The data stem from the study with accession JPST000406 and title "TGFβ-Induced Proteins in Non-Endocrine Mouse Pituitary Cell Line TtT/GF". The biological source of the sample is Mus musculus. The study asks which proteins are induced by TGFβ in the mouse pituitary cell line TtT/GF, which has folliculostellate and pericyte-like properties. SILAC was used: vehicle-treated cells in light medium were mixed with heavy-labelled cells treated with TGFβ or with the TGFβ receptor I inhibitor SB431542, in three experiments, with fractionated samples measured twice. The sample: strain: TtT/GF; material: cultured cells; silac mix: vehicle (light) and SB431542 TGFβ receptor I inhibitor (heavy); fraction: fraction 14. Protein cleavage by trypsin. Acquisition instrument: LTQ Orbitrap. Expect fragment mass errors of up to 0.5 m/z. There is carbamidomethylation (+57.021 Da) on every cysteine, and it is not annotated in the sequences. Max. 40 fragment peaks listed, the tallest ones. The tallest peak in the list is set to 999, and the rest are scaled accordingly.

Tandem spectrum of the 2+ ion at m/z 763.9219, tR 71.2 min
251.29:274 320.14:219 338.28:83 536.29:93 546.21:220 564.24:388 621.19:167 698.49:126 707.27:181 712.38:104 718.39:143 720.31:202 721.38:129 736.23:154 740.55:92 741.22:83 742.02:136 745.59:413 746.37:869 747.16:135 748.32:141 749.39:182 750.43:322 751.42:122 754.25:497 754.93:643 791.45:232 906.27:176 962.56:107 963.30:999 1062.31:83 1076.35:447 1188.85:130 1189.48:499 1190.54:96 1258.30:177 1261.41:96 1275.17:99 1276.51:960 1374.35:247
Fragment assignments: 791.45 -> y6+ | 906.27 -> y7+ +D | 963.30 -> y8+ +G | 1076.35 -> y9+ +L | 1189.48 -> y10+ +L | 1276.51 -> y11+ +S | 707.27 -> y12++ +H | 564.24 -> b5+ | 621.19 -> b6+ +G | 736.23 -> b7+ +D | 1062.31 -> b9+ +YY | 1261.41 -> b11+ +QA | 546.21 -> b5-H2O+ | 536.29 -> a5+ | 320.14 -> y3-NH3+ or b3-H2O+ | 754.93 -> parent-H2O++ | 1190.54 -> y10+ M+1
Best candidate: LHSLLGDYYQAIK[Label:13C(6)] 0.99
Modifications: a heavy SILAC label on K13
Molecular formula: C65[13C]6H109N17O20
Calculated mass: 1525.8236 Da
Precursor error: +3.7 ppm
Backbone bonds with an ion: 9 of 12
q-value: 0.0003
From protein: Eukaryotic translation initiation factor 3 subunit L (Eif3l, Q8QZY1)
Taxon: Mus musculus
Neutral mass: 1525.829 Da
Order taken from the database: Q10-A11, I12-K13